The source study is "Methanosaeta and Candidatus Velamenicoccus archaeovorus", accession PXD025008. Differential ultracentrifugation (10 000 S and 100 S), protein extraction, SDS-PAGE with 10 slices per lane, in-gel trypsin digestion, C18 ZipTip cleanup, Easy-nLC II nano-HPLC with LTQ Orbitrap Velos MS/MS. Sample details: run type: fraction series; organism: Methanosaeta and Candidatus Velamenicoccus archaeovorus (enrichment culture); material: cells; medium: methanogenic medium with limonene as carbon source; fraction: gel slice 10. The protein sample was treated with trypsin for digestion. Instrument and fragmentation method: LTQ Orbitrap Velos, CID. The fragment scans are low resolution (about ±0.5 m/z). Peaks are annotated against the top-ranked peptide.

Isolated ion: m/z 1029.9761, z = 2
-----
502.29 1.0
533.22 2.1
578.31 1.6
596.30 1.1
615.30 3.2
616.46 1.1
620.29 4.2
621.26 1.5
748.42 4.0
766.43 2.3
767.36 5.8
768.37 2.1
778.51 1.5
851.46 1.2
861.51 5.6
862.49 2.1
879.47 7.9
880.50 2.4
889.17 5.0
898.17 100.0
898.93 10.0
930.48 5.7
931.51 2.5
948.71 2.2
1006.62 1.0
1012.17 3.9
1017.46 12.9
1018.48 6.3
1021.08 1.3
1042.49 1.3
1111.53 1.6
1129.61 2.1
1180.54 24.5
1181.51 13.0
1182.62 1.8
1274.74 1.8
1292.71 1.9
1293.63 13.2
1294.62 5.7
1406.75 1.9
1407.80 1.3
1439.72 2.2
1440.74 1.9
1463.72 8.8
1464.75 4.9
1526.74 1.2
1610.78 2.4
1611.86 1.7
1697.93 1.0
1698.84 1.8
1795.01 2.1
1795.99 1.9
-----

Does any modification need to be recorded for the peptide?
Negative.

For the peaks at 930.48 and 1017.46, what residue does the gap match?
Measured gap 86.98 versus residue mass 87.03: a match to serine (S).

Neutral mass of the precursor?
Taking the proton mass 1.00728 off the m/z and then multiplying by 2 gives 2057.938 Da.

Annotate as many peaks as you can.
533.22 → y5
578.31 → b5-18
596.30 → b5
620.29 → y6
621.26 → y6+i
748.42 → b7-18
766.43 → b7
767.36 → y7
768.37 → y7+i
861.51 → b8-18
879.47 → b8
880.50 → b8+i
898.17 → y16^2
930.48 → y8
931.51 → y8+i
948.71 → y17^2
1017.46 → y9
1018.48 → y9+i
1129.61 → b10
1180.54 → y10
1181.51 → y10+i
1293.63 → y11
1294.62 → y11+i
1439.72 → b12
1440.74 → b12+i
1463.72 → y13
1464.75 → y13+i
1526.74 → b13
1610.78 → y14
1611.86 → y14+i
1698.84 → b15
1795.01 → y16
1795.99 → y16+i

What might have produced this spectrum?
YTPSFGLIYSYFSGDADR, confident, 99%

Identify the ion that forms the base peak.
m/z 898.17 = y16^2; the last 16 residues (PSFGLIYSYFSGDADR), charge 2+.

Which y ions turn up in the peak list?
y5, y6, y7, y8, y9, y10, y11, y13, y14, y16 and y17.

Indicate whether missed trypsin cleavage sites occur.
None were missed.